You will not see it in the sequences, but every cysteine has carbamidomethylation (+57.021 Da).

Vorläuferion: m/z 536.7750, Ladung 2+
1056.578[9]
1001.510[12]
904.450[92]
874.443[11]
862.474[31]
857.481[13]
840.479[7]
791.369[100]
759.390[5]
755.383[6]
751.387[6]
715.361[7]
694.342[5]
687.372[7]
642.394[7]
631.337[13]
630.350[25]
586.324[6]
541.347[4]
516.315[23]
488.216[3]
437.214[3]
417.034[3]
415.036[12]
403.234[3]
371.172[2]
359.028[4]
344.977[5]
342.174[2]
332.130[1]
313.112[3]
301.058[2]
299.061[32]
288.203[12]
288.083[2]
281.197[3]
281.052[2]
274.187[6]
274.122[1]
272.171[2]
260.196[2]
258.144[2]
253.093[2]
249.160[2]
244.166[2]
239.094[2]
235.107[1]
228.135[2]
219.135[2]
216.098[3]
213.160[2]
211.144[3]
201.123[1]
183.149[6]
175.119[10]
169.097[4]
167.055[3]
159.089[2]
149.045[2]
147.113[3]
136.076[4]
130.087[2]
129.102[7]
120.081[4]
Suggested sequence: APLCDLEVR (almost certain, 99%)
Modifications: only the fixed ones
Molecular formula: C45H77N13O15S
Calculated mass: 1071.5383 Da
Precursor error: -2.6 ppm
Matched intensity: 49%
Backbone bonds with an ion: 8 of 8
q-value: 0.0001
Observed mass: 1071.535 Da
Order not shown by the fragments: none
Matched peaks:
  169.10 b2
  175.12 y1
  183.15 int(PL-28)
  211.14 int(PL)
  274.12 int(LC)
  274.19 y2
  371.17 int(PLC)
  403.23 y3
  516.32 y4
  631.34 y5
  791.37 y6
  904.45 y7
  1001.51 y8

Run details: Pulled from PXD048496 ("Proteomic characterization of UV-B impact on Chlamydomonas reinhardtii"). The material is from Chlamydomonas reinhardtii. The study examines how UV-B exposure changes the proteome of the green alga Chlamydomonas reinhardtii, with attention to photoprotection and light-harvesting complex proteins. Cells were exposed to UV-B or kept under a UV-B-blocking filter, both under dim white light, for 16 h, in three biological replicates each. Sample details: material: cells, membrane-enriched pellet; treatment: UV-B; time: 16 h; medium: High Salt Medium. Proteins were subjected to digestion with trypsin. Spectra were acquired on Q Exactive HF.